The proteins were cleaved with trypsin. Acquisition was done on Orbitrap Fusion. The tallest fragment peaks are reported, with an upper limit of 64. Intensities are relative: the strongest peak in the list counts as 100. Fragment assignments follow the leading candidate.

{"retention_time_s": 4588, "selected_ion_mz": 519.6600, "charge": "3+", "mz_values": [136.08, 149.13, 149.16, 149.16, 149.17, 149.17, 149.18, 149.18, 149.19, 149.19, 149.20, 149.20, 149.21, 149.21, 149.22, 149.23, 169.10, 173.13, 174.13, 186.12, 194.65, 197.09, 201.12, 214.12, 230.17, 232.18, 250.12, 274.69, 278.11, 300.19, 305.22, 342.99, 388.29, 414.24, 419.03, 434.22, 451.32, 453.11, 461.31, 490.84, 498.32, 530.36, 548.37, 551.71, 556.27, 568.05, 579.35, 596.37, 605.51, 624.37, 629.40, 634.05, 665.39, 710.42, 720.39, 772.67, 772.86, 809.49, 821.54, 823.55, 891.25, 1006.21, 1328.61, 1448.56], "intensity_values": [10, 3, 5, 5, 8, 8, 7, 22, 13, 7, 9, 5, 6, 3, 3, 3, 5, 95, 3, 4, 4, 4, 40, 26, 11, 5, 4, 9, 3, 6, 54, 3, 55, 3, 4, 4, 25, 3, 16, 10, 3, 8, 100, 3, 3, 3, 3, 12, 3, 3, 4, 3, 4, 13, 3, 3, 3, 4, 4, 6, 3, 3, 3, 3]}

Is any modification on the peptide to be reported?
Yes, record a TMTpro tag on K6 and a TMTpro tag on K8.

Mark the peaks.
451.32 [y1], 548.37 [y2], 274.69 [y2(2+)], 490.84 [y3(2+)], 629.40 [y5(2+)], 201.12 [b2], 300.19 [b3], 414.24 [b4], 530.36 [y2-H2O], 173.13 [a2], 186.12 [int VN-CO], 214.12 [int VN], 250.12 [int NY-CO], 278.11 [int NY], 596.37 [int YK[TMTpro]], 710.42 [int NYK[TMTpro]], 809.49 [int VNYK[TMTpro]], 136.08 [Imm-Y], 305.22 [tag ion]

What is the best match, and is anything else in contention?
SIVNYK[TMTpro]PK[TMTpro]
Confidence in the match: very strong

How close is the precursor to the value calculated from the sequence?
Theoretical m/z = 519.6600, thus error = -0.1 ppm.